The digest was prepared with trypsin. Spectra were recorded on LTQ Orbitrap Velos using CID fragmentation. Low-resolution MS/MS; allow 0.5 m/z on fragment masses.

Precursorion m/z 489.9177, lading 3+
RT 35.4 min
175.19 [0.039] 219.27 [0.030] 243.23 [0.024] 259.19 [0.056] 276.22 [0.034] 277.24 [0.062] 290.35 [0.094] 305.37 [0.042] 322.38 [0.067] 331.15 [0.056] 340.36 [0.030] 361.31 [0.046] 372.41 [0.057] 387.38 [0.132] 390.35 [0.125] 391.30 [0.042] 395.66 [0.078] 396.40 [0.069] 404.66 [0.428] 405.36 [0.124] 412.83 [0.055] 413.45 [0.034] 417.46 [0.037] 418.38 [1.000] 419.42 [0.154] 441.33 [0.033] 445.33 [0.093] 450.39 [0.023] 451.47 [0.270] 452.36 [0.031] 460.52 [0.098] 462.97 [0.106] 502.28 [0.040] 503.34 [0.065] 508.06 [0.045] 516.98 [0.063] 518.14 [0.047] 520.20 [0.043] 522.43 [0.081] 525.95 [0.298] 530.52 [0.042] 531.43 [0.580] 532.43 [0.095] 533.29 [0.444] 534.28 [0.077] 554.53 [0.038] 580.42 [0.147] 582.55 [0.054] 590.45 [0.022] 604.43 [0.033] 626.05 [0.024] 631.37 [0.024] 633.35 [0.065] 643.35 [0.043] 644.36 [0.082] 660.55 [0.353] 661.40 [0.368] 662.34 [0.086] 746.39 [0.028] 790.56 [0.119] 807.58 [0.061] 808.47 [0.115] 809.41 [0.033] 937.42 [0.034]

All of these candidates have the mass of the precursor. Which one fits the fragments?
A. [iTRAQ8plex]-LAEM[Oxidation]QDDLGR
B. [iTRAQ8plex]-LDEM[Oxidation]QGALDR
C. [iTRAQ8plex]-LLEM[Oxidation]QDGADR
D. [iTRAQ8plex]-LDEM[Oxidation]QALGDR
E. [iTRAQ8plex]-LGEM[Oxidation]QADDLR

C
Totals of matched b and y ions: 4 for A, 9 for B, 14 for C, 10 for D and 6 for E.

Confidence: 0.99
Labelled peaks: y1 = 175.19; y2 = 290.35; y3 = 361.31; y5 = 533.29; y6 = 661.40; y7 = 808.47; y7^2 = 404.66; y8 = 937.42; b2 = 531.43; b3 = 660.55; b4 = 807.58; b7^2 = 554.53; y6-H2O = 643.35; y6-NH3 = 644.36; y8-H2O^2 = 460.52; a1 = 390.35; b1 or y4 = 418.38; y9^2 or b6^2 = 525.95; b2 isotope = 532.43; y5 isotope = 534.28; y6 isotope = 662.34; y7 isotope = 809.41